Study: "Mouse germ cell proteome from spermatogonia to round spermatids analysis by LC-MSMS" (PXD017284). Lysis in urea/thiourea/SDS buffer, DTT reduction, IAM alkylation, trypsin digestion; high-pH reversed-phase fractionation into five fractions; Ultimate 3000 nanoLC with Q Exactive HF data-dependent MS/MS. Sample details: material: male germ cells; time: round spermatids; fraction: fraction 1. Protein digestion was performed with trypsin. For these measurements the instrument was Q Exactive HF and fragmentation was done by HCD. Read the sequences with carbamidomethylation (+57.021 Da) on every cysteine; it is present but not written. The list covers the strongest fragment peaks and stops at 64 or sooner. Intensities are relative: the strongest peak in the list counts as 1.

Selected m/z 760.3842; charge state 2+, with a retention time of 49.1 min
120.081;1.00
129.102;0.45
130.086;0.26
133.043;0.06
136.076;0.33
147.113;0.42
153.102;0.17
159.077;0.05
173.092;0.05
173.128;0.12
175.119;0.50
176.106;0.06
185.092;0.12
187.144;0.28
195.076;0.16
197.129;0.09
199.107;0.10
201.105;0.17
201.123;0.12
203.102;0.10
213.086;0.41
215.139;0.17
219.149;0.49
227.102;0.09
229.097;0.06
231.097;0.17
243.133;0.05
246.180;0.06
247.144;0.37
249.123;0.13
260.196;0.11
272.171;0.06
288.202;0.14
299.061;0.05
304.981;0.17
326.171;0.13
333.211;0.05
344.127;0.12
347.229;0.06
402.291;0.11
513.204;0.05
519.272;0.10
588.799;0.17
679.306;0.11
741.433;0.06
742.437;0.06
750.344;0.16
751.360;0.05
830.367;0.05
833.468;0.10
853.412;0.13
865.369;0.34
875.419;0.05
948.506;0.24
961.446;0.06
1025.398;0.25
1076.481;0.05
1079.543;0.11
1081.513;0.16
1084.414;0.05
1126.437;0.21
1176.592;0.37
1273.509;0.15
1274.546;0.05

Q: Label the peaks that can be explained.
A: 147.113 (y1 +K) | 246.180 (y2 +V) | 347.229 (y3 +T) | 833.468 (y8) | 948.506 (y9 +D) | 1079.543 (y10 +M) | 1176.592 (y11 +P) | 588.799 (y11(2+)) | 231.097 (b2 +ET) | 129.102 (y1-H2O) | 130.086 (y1-NH3) | 213.086 (b2-H2O) | 326.171 (b3-H2O) | 203.102 (a2) | 344.127 (PMD internal)

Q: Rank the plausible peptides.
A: ETIPMDSASQITVK
Confidence in the match: almost certain
Could also be: none found

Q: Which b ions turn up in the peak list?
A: b2.

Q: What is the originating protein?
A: Ubiquitin carboxyl-terminal hydrolase 16 (Usp16, Q99LG0), residues 182 to 195.